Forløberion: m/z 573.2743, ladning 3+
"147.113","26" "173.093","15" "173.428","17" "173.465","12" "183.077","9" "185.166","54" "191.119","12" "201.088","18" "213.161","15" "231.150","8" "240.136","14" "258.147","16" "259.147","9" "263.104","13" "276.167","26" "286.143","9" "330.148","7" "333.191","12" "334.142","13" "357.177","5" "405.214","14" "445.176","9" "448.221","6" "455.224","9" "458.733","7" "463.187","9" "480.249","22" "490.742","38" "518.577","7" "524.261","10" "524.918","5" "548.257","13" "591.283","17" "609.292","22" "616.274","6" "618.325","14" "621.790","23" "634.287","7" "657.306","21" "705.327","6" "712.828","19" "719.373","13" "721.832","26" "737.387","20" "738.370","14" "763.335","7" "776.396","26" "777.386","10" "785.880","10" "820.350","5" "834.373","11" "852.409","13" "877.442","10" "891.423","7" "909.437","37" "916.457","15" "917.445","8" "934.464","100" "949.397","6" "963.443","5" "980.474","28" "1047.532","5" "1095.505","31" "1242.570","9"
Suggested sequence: FKEAFDAGDKEGFEK (near certain)
Modified residues: none; Molecular formula: C78H112N18O26; Precursor error: +0.9 ppm; Share of listed intensity explained: 55%; Bond coverage: 13 of 14; Protein: Ion-translocating oxidoreductase complex subunit B (rnfB, D5RF75); Observed mass: 1716.801 Da; Order taken from the database: G12-F13
Fragment ions: {"y1 +K": 147.113, "y4 +GFE": 480.249, "y5 +E": 609.292, "y6 +K": 737.387, "y7 +D": 852.409, "y8 +G": 909.437, "y8++": 455.224, "y9 +A": 980.474, "y9++": 490.742, "y10 +D": 1095.505, "y10++": 548.257, "y11 +F": 1242.570, "y11++": 621.790, "y12++ +A": 657.306, "y14++ +KE": 785.880, "b2 +FK": 276.167, "b3 +E": 405.214, "b13++": 721.832, "y2-H2O": 258.147, "y5-H2O": 591.283, "y6-H2O": 719.373, "y8-H2O": 891.423, "y9-NH3": 963.443, "b2-NH3": 259.147, "b13-H2O++": 712.828, "internal EA-CO": 173.093, "internal EA-H2O": 183.077, "internal EA": 201.088, "internal FD": 263.104, "internal AFD": 334.142, "internal EAFD": 463.187}
Another precursor seems to contribute: VIGTGTGLDSAR (2+), giving b2 213.161, y3 333.191, y4 448.221, y6 618.325, y8 776.396, y9 877.442, y10 934.464

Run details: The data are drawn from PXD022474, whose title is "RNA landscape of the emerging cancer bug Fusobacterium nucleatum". Sample organism: Fusobacterium nucleatum subsp. nucleatum ATCC 23726. The study maps the RNA landscape of Fusobacterium nucleatum and tests the regulatory sRNA FoxI by proteomics. Total protein or outer membrane fractions were analysed from bacteria carrying an empty vector, a FoxI overexpression plasmid, or a plasmid expressing the mutant FoxI-3C, with a gel region of interest analysed. The sample: strain: ATCC 23726. Digestion was done with trypsin. Which instrument and fragmentation? Orbitrap Fusion and HCD.